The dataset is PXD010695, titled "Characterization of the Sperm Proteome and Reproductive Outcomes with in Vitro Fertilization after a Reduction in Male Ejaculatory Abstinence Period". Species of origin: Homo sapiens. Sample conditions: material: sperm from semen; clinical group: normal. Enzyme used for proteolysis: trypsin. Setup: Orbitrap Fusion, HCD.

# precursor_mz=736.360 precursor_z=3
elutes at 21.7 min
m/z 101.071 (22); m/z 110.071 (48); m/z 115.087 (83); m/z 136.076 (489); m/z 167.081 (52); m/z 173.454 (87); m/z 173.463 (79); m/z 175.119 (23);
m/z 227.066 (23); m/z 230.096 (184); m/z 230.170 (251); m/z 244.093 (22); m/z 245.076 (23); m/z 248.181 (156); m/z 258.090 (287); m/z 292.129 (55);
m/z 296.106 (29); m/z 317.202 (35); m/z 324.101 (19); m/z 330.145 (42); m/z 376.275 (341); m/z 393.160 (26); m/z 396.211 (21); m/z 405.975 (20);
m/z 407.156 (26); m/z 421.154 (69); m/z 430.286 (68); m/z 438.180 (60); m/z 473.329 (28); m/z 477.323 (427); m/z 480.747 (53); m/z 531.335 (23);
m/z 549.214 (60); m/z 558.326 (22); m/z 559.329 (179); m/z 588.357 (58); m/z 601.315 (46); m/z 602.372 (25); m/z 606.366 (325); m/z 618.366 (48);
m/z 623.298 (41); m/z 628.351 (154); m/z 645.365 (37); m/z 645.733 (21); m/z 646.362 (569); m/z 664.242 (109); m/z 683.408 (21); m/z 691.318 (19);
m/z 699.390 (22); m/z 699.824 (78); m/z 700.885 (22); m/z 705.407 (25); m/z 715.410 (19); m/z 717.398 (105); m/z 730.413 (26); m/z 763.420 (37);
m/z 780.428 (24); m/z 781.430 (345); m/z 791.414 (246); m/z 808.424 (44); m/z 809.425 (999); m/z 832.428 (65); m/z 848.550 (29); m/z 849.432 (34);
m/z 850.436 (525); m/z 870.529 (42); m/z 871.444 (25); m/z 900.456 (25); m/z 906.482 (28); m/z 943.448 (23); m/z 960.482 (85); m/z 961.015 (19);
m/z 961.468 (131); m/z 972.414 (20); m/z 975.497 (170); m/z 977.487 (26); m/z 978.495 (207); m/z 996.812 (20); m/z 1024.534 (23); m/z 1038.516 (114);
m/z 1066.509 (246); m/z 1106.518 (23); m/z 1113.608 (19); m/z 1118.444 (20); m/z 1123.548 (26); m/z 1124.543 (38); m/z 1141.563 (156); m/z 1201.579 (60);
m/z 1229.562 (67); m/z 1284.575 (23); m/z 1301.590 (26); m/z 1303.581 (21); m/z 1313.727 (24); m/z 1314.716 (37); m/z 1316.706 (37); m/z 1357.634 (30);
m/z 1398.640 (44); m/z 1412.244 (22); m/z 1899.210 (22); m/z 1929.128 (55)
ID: (tmt)-SLESYPC(cam)YQDEETK(tmt), very strong, 99%
Modifications: a TMT 6/10/11-plex tag on the N-terminus, carbamidomethylation on C7 and a TMT 6/10/11-plex tag on K14
Calculated mass: 2206.0506 Da
Organism: Homo sapiens
Measured neutral mass: 2206.058 Da
Residues the ladder does not order: D10-E11
Fragment assignments: b5 = 809.425, b4 = 646.362, y5 = 850.436, Imm-Y = 136.076, y2 = 477.323, a5 = 781.430, y1 = 376.275, y3 = 606.366, internal-PC(cam) = 258.090, tag ion = 230.170, b5-H2O = 791.414, b7 = 1066.509, y6 = 978.495, internal-PC(cam)-CO = 230.096, b3 = 559.329, y7 = 1141.563, b4-H2O = 628.351, y6-NH3 = 961.468, a7 = 1038.516, internal-PC(cam)YQD = 664.242, y4-H2O = 717.398, y6-H2O = 960.482, y9²⁺ = 699.824, internal-YPC(cam) = 421.154, b2 = 430.286, b8 = 1229.562, y5-H2O = 832.428, internal-PC(cam)YQ = 549.214, a8 = 1201.579, y3-H2O = 588.357, internal-YQ = 292.129, y6-H2O²⁺ = 480.747, a4 = 618.366, y9 = 1398.640, b1 = 317.202, b9 = 1357.634, internal-C(cam)Y-CO = 296.106, b6 = 906.482, y8 = 1301.590, internal-YQD = 407.156, y7-H2O = 1123.548, internal-DE-H2O = 227.066, internal-DE = 245.076, a3 = 531.335, Imm-Q = 101.071, internal-QD = 244.093, y9-NH3²⁺ = 691.318, internal-C(cam)Y = 324.101